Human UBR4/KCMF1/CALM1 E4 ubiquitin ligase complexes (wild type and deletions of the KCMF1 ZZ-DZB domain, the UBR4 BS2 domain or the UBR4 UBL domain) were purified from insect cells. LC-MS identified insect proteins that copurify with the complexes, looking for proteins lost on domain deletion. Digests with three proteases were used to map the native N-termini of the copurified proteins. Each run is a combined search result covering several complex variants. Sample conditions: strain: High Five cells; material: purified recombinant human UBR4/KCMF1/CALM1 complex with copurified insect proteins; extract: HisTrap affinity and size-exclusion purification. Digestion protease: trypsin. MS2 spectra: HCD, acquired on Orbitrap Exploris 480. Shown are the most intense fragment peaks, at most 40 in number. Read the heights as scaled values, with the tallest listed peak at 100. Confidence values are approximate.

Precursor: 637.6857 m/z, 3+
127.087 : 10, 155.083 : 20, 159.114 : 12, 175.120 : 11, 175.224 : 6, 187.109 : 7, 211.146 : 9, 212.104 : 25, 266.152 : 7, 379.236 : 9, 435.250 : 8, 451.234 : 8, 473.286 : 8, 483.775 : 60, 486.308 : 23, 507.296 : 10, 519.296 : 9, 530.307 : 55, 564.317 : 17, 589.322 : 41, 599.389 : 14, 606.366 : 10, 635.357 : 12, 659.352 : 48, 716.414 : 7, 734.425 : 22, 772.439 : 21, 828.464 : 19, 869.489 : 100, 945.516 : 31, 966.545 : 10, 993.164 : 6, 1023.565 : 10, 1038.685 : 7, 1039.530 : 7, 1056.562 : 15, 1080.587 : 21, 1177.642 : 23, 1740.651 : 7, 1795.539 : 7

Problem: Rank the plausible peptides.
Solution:
1. GAGPPALAVPGGPPLEGGAGLR [very strong]

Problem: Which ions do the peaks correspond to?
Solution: [(869.489, "y9"), (483.775, "y10(2+)"), (530.307, "y6"), (659.352, "y7"), (589.322, "y13(2+)"), (945.516, "b12"), (212.104, "internal PGG"), (1177.642, "y13"), (734.425, "b9"), (772.439, "y8"), (1080.587, "y12"), (155.083, "internal GP"), (564.317, "b7"), (635.357, "b8"), (175.120, "y1"), (1023.565, "y11"), (966.545, "y10"), (127.087, "internal GP-28"), (379.236, "internal PPAL"), (519.296, "internal PGGPPL"), (211.146, "internal PL"), (473.286, "y5"), (435.250, "y9(2+)"), (451.234, "b6"), (266.152, "internal PPA"), (716.414, "b9-18")]

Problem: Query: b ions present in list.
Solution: b6, b7, b8, b9 and b12.